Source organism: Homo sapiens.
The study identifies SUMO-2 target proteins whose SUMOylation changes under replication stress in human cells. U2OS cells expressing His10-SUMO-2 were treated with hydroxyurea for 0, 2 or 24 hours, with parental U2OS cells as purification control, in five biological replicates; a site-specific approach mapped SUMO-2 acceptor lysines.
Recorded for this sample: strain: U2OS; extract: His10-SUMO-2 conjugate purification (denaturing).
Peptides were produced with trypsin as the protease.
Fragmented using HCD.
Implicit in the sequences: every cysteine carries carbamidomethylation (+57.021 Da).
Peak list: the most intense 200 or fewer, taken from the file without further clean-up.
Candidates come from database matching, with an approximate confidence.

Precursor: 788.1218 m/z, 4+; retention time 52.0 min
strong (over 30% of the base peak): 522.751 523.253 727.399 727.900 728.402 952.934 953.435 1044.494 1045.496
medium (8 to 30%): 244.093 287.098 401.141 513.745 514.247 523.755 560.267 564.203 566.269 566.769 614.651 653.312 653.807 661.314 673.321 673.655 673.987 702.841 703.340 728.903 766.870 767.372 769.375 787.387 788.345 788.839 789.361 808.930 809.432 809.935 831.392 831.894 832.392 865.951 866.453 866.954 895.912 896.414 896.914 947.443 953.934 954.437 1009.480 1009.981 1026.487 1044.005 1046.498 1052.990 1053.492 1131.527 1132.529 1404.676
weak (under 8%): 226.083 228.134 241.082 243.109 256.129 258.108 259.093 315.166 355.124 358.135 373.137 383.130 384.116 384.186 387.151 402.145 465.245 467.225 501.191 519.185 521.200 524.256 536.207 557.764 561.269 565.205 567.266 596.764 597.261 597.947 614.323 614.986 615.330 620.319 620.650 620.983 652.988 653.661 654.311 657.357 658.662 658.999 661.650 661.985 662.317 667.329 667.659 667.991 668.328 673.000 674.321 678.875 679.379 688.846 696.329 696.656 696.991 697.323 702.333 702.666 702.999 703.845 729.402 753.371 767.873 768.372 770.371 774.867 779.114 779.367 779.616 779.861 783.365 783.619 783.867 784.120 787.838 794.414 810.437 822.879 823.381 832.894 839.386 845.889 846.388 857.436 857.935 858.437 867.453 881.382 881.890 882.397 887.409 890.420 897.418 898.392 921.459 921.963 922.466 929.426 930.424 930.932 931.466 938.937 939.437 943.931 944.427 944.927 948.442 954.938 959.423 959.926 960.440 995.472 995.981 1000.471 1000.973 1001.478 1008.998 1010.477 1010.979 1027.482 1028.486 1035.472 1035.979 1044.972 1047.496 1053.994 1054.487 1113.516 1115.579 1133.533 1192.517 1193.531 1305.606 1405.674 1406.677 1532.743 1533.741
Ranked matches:
  VDLHTSGEHSELVQEENLSPGTQTPSNDK via the M+1 peak (90%)
Mods: none
Formula: C130H206N38O53
Monoisotopic mass: 3147.4592 Da
Matched intensity: 56%
Taxon: Homo sapiens
Precursor neutral mass: 3148.458 Da (M+1 peak)
Residues whose order the peaks leave open: V1-H4, T5-E8, H9-E11, T22-Q23, P25-K29
Fragment matches: 560.267 y5, 661.314 y6, 890.420 y8, 947.443 y9, 1044.494 y10, 522.751 y10²⁺, 1131.527 y11, 566.269 y11²⁺, 465.245 b4, 839.386 b8, 1192.517 b11, 596.764 b11²⁺, 1305.606 b12, 1404.676 b13, 702.841 b13²⁺, 1532.743 b14, 766.870 b14²⁺, 831.392 b15²⁺, 895.912 b16²⁺, 952.934 b17²⁺, 1009.480 b18²⁺, 673.321 b18³⁺, 1052.990 b19²⁺, 702.333 b19³⁺, 929.426 y9-H2O, 930.424 y9-NH3, 1026.487 y10-H2O, 513.745 y10-H2O²⁺, 1113.516 y11-H2O, 822.879 b15-NH3²⁺, 943.931 b17-H2O²⁺, 944.427 b17-NH3²⁺, 1000.471 b18-H2O²⁺, 783.365 p-H2O⁴⁺, 783.619 p-NH3⁴⁺, 226.083 EN-H2O internal, 228.134 VQ internal, 241.082 EE-H2O internal, 244.093 EN internal, 256.129 PGT internal, 258.108 QE internal, 259.093 EE internal, 315.166 NLS internal, 355.124 EEN-H2O internal, 373.137 EEN internal, 384.186 PGTQ internal, 387.151 QEE internal, 467.225 DLHT internal, 501.191 QEEN internal, 514.247 y10-H2O²⁺ isotope, 523.253 y10²⁺ isotope, 523.755 y10²⁺ 2nd isotope, 524.256 y10²⁺ 3rd isotope, 561.269 y5 isotope, 566.769 y11²⁺ isotope, 567.266 y11²⁺ 2nd isotope, 597.261 b11²⁺ isotope, 662.317 y6 isotope, 673.655 b18³⁺ isotope, 673.987 b18³⁺ 2nd isotope, 674.321 b18³⁺ 3rd isotope, 702.666 b19³⁺ isotope, 702.999 b19³⁺ 2nd isotope, 703.340 b13²⁺ isotope, 703.845 b13²⁺ 2nd isotope, 767.372 b14²⁺ isotope, 767.873 b14²⁺ 2nd isotope, 768.372 b14²⁺ 3rd isotope, 783.867 p-NH3⁴⁺ isotope, 784.120 p-NH3⁴⁺ 2nd isotope, 823.381 b15-NH3²⁺ isotope, 831.894 b15²⁺ isotope, 832.392 b15²⁺ 2nd isotope, 832.894 b15²⁺ 3rd isotope, 896.414 b16²⁺ isotope, 896.914 b16²⁺ 2nd isotope, 897.418 b16²⁺ 3rd isotope, 944.927 b17-NH3²⁺ isotope, 948.442 y9 isotope, 953.435 b17²⁺ isotope, 953.934 b17²⁺ 2nd isotope, 954.437 b17²⁺ 3rd isotope, 1000.973 b18-H2O²⁺ isotope, 1001.478 b18-H2O²⁺ 2nd isotope, 1009.981 b18²⁺ isotope, 1010.477 b18²⁺ 2nd isotope, 1010.979 b18²⁺ 3rd isotope, 1027.482 y10-H2O isotope, 1028.486 y10-H2O 2nd isotope, 1045.496 y10 isotope, 1046.498 y10 2nd isotope, 1047.496 y10 3rd isotope, 1053.492 b19²⁺ isotope, 1053.994 b19²⁺ 2nd isotope, 1054.487 b19²⁺ 3rd isotope, 1132.529 y11 isotope, 1133.533 y11 2nd isotope, 1193.531 b11 isotope, 1405.674 b13 isotope, 1406.677 b13 2nd isotope, 1533.741 b14 isotope